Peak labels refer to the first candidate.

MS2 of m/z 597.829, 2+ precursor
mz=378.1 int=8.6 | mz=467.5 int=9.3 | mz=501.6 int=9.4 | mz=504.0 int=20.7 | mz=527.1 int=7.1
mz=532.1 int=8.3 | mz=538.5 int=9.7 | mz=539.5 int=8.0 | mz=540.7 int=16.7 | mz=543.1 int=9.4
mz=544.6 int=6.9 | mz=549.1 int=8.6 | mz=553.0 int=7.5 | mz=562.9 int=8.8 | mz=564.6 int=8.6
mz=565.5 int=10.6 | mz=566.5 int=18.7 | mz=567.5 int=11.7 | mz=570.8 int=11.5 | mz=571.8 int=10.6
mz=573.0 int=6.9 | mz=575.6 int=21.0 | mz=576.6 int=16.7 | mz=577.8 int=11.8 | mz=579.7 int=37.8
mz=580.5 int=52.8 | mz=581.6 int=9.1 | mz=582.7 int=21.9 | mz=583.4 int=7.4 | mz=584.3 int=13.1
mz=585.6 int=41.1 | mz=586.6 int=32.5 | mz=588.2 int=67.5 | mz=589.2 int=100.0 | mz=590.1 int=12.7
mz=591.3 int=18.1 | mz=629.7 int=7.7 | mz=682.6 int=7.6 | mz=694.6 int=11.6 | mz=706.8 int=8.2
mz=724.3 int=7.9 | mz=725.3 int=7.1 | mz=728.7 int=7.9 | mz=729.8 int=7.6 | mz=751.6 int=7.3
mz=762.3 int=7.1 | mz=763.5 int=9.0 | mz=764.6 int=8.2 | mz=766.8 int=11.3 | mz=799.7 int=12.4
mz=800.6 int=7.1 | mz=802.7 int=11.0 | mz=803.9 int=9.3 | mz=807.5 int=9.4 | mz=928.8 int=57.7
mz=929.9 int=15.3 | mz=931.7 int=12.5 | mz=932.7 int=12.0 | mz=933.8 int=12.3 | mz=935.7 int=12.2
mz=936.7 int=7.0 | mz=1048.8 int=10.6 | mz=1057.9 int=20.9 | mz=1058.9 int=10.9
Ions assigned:
- 467.5: b4+
- 501.6: y4+
- 538.5: a5+
- 566.5: b5+
- 589.2: parent-H2O++
- 629.7: y5+
- 694.6: b6+
- 728.7: y6+
- 799.7: y7+
- 800.6: y7+ isotope
- 928.8: y8+
- 929.9: y8+ isotope
- 935.7: b8+
- 936.7: b8+ isotope
- 1048.8: b9+
Rank 1: HEEAVQLQLK - secure
Modifications: none; Chemical formula: C52H87N15O17; Calculated mass: 1193.6404 Da; Matched intensity: 29%; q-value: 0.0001; Precursor neutral mass: 1193.643 Da; Order not fixed by the main ion series: H1-E2, L7-Q8

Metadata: The material is from Selaginella moellendorffii. Conditions of this sample: run type: fraction series; material: green tissue; extract: native protein extract, size exclusion chromatography; fraction: SEC fraction 20. Digestion: trypsin. The measurements were made on Orbitrap Fusion Lumos. MS2 resolution: low (0.5 m/z tolerance).